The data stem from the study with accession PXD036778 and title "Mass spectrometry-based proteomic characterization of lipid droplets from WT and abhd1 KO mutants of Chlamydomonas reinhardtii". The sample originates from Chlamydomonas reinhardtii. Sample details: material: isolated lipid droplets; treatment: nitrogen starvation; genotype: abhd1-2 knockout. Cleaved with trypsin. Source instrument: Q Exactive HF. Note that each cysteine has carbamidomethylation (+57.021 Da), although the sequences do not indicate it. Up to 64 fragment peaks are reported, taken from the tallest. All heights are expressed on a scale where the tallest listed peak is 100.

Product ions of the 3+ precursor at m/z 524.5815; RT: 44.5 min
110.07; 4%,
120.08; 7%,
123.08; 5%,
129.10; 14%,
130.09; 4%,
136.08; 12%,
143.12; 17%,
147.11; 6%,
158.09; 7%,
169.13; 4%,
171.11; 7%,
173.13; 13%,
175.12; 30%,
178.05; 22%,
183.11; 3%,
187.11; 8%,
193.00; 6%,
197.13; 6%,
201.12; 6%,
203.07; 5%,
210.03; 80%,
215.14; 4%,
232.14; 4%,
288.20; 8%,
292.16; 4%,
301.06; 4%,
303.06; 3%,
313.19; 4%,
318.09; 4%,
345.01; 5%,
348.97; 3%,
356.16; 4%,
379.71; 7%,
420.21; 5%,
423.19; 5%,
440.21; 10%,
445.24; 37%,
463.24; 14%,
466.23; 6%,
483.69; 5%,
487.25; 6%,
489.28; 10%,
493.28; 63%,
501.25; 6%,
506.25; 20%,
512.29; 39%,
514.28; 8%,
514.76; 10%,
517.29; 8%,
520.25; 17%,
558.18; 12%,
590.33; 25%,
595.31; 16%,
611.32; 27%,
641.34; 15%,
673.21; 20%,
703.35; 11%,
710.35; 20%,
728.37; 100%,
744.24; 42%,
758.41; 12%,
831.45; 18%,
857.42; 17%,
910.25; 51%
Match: GLLSDDNESESHLR (confident, 99%)
Formula: C63H102N20O27 | Error: +0.2 ppm | Matched intensity: 28% | Bonds covered: 7 of 13 | Observed mass: 1570.723 Da
Fragment ions: immonium H (110.07), a2 (143.12), y1-NH3 (158.09), b2 (171.11), y1 (175.12), y2 (288.20), int. SDD (318.09), y7-H2O 2+ (420.21), y4 (512.29), y5 (641.34), y6-H2O (710.35), y6 (728.37), y7 (857.42)